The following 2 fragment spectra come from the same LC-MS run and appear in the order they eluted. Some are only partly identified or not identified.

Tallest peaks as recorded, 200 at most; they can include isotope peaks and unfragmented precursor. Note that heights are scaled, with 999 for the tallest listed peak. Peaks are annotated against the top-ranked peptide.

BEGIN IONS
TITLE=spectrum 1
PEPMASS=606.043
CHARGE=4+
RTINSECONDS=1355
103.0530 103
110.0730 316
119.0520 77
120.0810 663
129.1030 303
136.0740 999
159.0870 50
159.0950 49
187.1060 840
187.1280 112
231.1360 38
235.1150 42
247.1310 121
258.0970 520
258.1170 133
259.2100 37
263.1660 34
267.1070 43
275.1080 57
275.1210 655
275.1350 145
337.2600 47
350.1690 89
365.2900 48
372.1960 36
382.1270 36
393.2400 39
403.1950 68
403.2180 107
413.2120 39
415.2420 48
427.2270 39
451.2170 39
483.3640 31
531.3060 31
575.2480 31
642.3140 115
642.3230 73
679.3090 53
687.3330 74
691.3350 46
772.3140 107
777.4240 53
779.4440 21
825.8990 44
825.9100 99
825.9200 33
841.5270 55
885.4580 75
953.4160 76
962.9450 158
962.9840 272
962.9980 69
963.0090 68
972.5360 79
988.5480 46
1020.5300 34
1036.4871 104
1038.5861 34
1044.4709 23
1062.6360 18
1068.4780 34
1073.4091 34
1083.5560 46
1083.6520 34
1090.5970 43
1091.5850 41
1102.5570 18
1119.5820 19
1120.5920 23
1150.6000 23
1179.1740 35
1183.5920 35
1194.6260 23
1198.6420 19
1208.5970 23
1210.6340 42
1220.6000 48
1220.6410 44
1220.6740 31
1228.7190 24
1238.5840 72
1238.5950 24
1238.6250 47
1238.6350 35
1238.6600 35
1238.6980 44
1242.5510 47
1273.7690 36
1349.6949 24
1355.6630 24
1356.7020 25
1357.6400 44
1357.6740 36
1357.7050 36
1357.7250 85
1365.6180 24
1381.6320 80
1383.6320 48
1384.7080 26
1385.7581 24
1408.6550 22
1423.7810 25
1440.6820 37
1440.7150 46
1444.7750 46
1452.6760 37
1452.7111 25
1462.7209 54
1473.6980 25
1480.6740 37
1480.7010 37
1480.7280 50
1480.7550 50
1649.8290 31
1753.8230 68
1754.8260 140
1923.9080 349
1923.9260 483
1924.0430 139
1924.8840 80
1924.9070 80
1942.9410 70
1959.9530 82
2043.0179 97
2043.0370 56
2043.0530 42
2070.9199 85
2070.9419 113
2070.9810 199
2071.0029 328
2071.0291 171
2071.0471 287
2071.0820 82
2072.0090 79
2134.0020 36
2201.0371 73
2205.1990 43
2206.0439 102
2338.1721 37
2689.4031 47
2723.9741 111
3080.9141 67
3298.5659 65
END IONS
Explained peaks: 187.1060 y2, 350.1690 y3, 1183.5920 y10, 275.1210 b2, 687.3330 b6, 953.4160 b8, 1238.5840 b11, 1754.8260 b15, 1924.8840 b17, 962.9840 b17(2+), 642.3140 b17(3+), 1036.4871 b18(2+), 691.3350 b18(3+), 1220.6000 b11-H2O, 1480.6740 b13-NH3, 247.1310 a2, 382.1270 internal DHE, 679.3090 internal PISDHE, 110.0730 immonium H, 120.0810 immonium F, 136.0740 immonium Y
Possible identities:
1. HHPISDHEATLRCWALGFYPA - 0.45
2. HHPLSDHEATLRCWALGFYPA - 0.45
I/L variants: identical fragment masses.

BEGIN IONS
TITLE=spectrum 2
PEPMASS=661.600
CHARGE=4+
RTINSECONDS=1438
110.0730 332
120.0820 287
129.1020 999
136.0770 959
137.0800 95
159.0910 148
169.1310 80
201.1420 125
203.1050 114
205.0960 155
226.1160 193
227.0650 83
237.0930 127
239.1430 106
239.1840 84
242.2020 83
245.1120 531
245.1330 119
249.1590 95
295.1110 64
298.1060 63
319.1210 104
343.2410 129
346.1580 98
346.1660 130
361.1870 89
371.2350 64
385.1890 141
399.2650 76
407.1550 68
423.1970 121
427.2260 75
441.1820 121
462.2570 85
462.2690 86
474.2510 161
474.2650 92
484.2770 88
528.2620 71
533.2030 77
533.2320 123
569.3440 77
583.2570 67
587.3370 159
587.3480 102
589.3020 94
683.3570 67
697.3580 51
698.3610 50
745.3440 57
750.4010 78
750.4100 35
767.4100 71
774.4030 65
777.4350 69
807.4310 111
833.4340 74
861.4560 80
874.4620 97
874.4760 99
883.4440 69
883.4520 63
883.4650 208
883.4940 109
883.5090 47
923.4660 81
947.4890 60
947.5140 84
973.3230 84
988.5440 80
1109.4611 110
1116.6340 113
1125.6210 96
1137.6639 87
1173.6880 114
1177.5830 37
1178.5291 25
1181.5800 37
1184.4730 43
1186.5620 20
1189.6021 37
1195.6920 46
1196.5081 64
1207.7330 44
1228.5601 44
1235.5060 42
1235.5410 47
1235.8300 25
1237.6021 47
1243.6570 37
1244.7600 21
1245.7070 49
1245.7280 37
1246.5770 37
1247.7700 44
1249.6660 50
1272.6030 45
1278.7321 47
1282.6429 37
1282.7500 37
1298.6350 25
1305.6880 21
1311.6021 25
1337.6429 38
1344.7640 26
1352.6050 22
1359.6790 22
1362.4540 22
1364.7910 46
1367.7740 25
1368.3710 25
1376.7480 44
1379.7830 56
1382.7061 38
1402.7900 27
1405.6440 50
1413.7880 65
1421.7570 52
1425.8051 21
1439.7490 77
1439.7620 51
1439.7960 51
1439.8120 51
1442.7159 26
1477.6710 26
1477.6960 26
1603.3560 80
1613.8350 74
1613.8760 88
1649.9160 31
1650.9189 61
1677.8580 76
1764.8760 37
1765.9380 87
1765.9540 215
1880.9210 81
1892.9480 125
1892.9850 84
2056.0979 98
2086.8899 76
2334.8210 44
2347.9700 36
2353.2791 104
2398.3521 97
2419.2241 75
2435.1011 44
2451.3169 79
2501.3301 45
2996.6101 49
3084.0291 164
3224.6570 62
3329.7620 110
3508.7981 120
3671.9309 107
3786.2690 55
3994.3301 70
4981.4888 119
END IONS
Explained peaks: 245.1120 y2, 346.1580 y3, 474.2510 y4, 587.3370 y5, 750.4010 y6, 807.4310 y7, 1382.7061 y12, 1650.9189 b14, 1765.9380 b15, 883.4650 b15(2+), 589.3020 b15(3+), 947.4890 b17(2+), 569.3440 y5-H2O, 861.4560 y8-NH3, 988.5440 y17-H2O(2+), 874.4620 b8-NH3, 1243.6570 b11-H2O, 371.2350 internal LRT, 407.1550 internal DAGY, 462.2690 internal GYLK, 110.0730 immonium H, 120.0820 immonium F, 136.0770 immonium Y, 137.0800 immonium Y isotope
Possible identities:
1. TPQGHEKLLRTLFEDAGYLKTPE - 0.90
Calculated monoisotopic mass: 2642.3704 Da
Matched intensity: 28%
Cleavages seen: 9 of 22
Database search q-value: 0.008

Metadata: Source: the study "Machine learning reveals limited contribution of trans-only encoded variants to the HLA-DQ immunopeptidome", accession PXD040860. Source species: Homo sapiens. Recorded for this sample: run type: fraction series; strain: IHW09004; material: HLA-homozygous B lymphoblastoid cells; medium: RPMI with 15% fetal bovine serum and sodium pyruvate; extract: HLA-DQ-bound peptides (SPVL3 antibody affinity eluate); fraction: RP-HPLC fraction 25. No enzymatic digestion preceded the measurement of these peptides. Mass spectrometer: TripleTOF 5600.